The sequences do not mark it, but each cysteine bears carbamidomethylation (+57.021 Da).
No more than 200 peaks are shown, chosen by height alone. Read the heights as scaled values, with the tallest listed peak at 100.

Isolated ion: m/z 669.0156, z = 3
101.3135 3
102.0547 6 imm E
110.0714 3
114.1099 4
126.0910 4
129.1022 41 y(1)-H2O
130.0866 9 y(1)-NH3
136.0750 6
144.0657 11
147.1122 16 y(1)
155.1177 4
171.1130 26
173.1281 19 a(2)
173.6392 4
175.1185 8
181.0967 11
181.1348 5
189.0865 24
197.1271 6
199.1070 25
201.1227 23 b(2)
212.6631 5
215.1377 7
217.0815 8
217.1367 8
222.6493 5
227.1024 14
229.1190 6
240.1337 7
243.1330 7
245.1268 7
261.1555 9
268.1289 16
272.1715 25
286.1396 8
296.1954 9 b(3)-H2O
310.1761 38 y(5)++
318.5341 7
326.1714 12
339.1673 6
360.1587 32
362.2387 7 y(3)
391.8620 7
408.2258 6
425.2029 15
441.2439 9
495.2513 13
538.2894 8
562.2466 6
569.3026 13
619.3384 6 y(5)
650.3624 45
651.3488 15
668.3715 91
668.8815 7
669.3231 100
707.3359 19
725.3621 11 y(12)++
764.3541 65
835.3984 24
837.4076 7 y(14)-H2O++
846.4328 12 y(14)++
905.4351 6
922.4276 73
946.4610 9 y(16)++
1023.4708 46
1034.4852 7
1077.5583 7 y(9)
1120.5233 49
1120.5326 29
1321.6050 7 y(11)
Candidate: LSILEKEDETEVQESKK (confidence 99%)
Explained intensity: 19%; Bond coverage: 9 of 16

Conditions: Recorded for this sample: material: cells. Digestion was done with trypsin. MS instrument: Orbitrap Fusion Lumos.